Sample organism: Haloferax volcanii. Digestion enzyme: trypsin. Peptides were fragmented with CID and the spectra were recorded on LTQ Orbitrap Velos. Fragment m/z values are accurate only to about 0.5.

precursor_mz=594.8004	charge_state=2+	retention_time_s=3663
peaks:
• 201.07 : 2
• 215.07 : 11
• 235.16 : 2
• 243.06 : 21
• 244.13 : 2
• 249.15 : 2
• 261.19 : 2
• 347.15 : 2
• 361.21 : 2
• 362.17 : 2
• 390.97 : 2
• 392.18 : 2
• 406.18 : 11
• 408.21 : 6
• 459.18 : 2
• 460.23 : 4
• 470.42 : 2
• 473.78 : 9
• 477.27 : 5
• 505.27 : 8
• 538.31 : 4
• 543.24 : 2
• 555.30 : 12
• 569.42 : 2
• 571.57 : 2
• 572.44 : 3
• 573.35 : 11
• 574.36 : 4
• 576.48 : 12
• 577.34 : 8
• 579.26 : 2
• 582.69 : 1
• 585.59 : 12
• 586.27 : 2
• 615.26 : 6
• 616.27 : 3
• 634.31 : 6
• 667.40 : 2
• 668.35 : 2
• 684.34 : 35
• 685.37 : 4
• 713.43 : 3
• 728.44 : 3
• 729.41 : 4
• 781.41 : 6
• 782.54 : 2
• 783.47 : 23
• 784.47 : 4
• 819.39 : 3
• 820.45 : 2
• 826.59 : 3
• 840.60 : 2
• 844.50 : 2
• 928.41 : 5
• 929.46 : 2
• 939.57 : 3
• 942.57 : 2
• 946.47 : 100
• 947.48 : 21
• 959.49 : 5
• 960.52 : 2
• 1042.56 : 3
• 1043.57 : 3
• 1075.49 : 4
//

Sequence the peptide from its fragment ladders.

For the precursor at m/z 594.8004 in charge state 2+, the neutral mass is 1187.586 Da.

y-ion series, C-terminus onward, starting at 19.018 (water plus a proton):
y2 261.19: +242.17 = a gap, perhaps E + L/I, or K/Q + N
y3 408.21: +147.02 = F
y4 555.30: +147.09 = F
y5 684.34: +129.04 = E
y6 783.47: +99.13 = V
y7 946.47: +163.00 = Y
y8 1075.49: +129.02 = E
How far from the last y ion to MH+? 113.10 = L/I

b series, N-terminal end first, starting from the mass of a proton (1.007):
b2 243.06: +242.05 = a gap, perhaps E + L/I, or K/Q + N
b3 406.18: +163.12 = Y
b4 505.27: +99.09 = V
b5 634.31: +129.04 = E
b6 781.41: +147.10 = F
b8 1042.56: +261.15 = a gap, perhaps F + N, or M(+15.99) + N
Spacing between the final b ion and MH+ minus water: 128.02 = K/Q

Joining the ladders at b 1042.56 and y 261.19: 114.15 = N

So the match is LEYVEFFNK, and its mass works out to 1187.586 Da. The steps do not tell L from I or K from Q, so the letters chosen there are not shown by the ladders.

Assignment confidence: confident, 99%
Fragment matches:
215.07: a2+
243.06: b2+
261.19: y2+
406.18: b3+
408.21: y3+
473.78: y7++
477.27: a4+
505.27: b4+
555.30: y4+
585.59: precursor-H2O++
634.31: b5+
684.34: y5+
685.37: y5+ 13C
781.41: b6+
782.54: b6+ 13C
783.47: y6+
784.47: y6+ 13C
946.47: y7+
947.48: y7+ 13C
1042.56: b8+
1043.57: b8+ 13C
1075.49: y8+